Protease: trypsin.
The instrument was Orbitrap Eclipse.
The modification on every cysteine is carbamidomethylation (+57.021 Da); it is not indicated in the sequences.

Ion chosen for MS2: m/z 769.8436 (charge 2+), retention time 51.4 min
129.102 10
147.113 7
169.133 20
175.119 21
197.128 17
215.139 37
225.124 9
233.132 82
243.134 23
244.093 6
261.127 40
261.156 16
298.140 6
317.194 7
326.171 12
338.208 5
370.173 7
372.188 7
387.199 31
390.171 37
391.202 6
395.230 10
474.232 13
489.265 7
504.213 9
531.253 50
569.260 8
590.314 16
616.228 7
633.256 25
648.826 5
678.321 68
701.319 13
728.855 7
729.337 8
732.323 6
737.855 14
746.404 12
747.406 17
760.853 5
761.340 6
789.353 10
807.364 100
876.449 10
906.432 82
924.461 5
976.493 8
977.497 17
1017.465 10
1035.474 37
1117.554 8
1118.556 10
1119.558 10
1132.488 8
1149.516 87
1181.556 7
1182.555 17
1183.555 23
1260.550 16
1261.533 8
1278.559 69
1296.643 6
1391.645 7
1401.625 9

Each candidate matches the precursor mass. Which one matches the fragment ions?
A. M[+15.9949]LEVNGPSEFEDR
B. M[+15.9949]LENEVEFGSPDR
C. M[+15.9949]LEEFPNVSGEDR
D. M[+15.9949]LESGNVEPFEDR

The answer is M[+15.9949]LENEVEFGSPDR, option B. Matched fragment ions of the b and y series: 6 for A, 16 for B, 6 for C and 6 for D.

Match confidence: almost certain
Peak annotations: 175.119 [y1], 197.128 [b2-CH4SO], 233.132 [a2], 244.093 [int EN], 261.127 [b2], 326.171 [b3-CH4SO], 370.173 [y3-NH3], 387.199 [y3], 390.171 [b3], 474.232 [y4], 504.213 [b4], 531.253 [y5], 569.260 [b5-CH4SO], 616.228 [b5-NH3], 633.256 [b5], 678.321 [y6], 732.323 [b6], 789.353 [y7-H2O], 807.364 [y7], 906.432 [y8], 1017.465 [y9-H2O], 1035.474 [y9], 1132.488 [y10-NH3], 1149.516 [y10], 1260.550 [y11-H2O], 1261.533 [y11-NH3], 1278.559 [y11], 1391.645 [y12]
Probably mixed in: ELLGM[+15.9949]TEGVTVENK [z=2] - 147.113 [y1], 243.134 [b2], 261.156 [y2], 489.265 [y4], 590.314 [y5], 746.404 [y7], 976.493 [y9]